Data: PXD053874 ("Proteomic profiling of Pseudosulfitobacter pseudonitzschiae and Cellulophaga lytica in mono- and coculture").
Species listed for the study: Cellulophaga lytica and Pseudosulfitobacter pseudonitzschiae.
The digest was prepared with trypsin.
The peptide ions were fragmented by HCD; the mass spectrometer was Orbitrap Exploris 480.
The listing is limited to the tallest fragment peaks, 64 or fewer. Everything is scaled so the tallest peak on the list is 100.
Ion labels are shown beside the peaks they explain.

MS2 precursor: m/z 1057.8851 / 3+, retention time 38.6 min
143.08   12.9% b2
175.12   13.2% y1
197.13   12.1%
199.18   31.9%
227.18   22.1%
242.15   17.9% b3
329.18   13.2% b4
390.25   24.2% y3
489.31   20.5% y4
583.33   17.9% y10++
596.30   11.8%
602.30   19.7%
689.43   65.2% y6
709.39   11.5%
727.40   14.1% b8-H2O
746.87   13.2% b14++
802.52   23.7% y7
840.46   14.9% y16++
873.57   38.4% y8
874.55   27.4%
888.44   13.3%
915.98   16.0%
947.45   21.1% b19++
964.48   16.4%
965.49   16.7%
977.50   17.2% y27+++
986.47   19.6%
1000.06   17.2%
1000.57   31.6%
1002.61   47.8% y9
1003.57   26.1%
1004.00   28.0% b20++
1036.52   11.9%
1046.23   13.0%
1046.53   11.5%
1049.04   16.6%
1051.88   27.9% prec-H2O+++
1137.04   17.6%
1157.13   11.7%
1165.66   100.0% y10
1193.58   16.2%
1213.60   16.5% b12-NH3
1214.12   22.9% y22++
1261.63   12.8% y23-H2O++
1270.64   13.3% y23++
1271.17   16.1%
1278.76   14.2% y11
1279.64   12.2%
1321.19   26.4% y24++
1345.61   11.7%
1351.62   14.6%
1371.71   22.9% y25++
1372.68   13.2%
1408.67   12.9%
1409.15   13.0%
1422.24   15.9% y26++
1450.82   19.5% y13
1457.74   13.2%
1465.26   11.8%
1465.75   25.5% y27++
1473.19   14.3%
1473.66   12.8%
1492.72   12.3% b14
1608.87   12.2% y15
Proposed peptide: AAVSTTTINKNEFDAGTGN[+0.9840]IYEAISIVSKR
Match confidence: strong
Modified residues: deamidation on N19
Precursor mass error: +7.5 ppm
Share of listed intensity explained: 58%
Cleavages seen: 19 of 29
Species: Cellulophaga lytica